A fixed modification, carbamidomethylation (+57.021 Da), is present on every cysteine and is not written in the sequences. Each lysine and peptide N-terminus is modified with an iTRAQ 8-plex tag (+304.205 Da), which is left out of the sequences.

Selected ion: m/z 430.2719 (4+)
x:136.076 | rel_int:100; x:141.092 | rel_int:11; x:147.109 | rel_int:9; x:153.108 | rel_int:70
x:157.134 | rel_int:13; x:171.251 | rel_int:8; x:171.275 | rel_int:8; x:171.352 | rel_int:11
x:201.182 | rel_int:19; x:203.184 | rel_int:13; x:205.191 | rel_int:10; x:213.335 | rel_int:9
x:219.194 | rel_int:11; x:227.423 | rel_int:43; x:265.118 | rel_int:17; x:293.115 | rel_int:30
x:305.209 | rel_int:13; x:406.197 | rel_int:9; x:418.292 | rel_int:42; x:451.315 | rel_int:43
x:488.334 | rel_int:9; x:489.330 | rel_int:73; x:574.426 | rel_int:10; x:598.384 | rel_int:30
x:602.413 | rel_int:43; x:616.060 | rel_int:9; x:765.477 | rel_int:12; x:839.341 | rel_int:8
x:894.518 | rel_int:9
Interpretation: IAIYELLFK
Confidence in the match: 0.99
PTMs: only the fixed ones; Error: -3.2 ppm; Stretches of unproven order: none
Annotation:
x:136.076 | rel_int:100 | ion:imm Y; x:141.092 | rel_int:11 | ion:?; x:147.109 | rel_int:9 | ion:?; x:153.108 | rel_int:70 | ion:?
x:157.134 | rel_int:13 | ion:?; x:171.251 | rel_int:8 | ion:?; x:171.275 | rel_int:8 | ion:?; x:171.352 | rel_int:11 | ion:?
x:201.182 | rel_int:19 | ion:?; x:203.184 | rel_int:13 | ion:?; x:205.191 | rel_int:10 | ion:?; x:213.335 | rel_int:9 | ion:?
x:219.194 | rel_int:11 | ion:?; x:227.423 | rel_int:43 | ion:?; x:265.118 | rel_int:17 | ion:?; x:293.115 | rel_int:30 | ion:?
x:305.209 | rel_int:13 | ion:tag ion; x:406.197 | rel_int:9 | ion:?; x:418.292 | rel_int:42 | ion:b1; x:451.315 | rel_int:43 | ion:y1
x:488.334 | rel_int:9 | ion:?; x:489.330 | rel_int:73 | ion:b2; x:574.426 | rel_int:10 | ion:?; x:598.384 | rel_int:30 | ion:y2
x:602.413 | rel_int:43 | ion:b3; x:616.060 | rel_int:9 | ion:?; x:765.477 | rel_int:12 | ion:b4; x:839.341 | rel_int:8 | ion:?
x:894.518 | rel_int:9 | ion:b5

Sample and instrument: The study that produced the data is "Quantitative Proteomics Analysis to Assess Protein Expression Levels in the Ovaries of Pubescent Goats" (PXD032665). Sample from Capra hircus. Sample details: strain: Anhui white goat; material: ovary; itraq mix: prepubertal and pubertal ovaries. Proteins were subjected to digestion with trypsin. Spectrometer: Q Exactive HF.